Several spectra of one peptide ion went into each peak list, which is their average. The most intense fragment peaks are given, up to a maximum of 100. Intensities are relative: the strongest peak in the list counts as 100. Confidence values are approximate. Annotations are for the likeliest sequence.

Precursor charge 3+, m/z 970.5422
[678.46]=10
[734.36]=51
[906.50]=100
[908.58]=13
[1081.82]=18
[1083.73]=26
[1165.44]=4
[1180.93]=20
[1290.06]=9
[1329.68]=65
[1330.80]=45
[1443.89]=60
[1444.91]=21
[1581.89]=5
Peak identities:
* 906.50 = y5
* 734.36 = y10^2
* 1083.73 = b8
* 1329.68 = b10
* 1330.80 = b10 isotope
First choice: [iTRAQ8plex]-LEGLPGVLFVLPDSYVDPENK[iTRAQ8plex]
Confidence: possible, 60%

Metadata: The sample was taken from Arabidopsis thaliana. Fragmentation by CID. Fragment tolerance: 0.5 m/z.